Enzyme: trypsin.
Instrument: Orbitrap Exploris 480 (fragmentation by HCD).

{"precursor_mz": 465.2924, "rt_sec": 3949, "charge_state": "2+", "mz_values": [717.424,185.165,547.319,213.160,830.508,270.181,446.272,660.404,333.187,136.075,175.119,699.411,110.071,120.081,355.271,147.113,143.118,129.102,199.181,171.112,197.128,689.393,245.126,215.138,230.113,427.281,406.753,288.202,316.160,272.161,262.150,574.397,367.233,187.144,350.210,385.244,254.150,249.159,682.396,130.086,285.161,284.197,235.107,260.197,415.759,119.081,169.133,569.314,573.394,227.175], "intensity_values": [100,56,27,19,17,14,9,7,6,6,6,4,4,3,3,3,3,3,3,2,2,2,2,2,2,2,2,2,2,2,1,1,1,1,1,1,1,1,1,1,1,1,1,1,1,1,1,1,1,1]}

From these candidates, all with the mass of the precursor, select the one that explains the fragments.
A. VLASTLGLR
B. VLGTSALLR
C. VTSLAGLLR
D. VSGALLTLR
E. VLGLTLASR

E. b and y ions matched: 7 for A, 8 for B, 4 for C, 4 for D and 11 for E.

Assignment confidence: confident
Assignments:
175.12,y1
262.15,y2
333.19,y3
446.27,y4
547.32,y5
660.40,y6
717.42,y7
830.51,y8
415.76,y8^2+
213.16,b2
270.18,b3
245.13,y2-NH3
316.16,y3-NH3
699.41,y7-H2O
350.21,y7-H2O^2+
406.75,y8-H2O^2+
185.17,a2
143.12,int LG-CO
171.11,int LG
187.14,int LT-CO
197.13,int LT-H2O
215.14,int LT
254.15,int GLT-H2O
272.16,int GLT
284.20,int LGL
385.24,int LGLT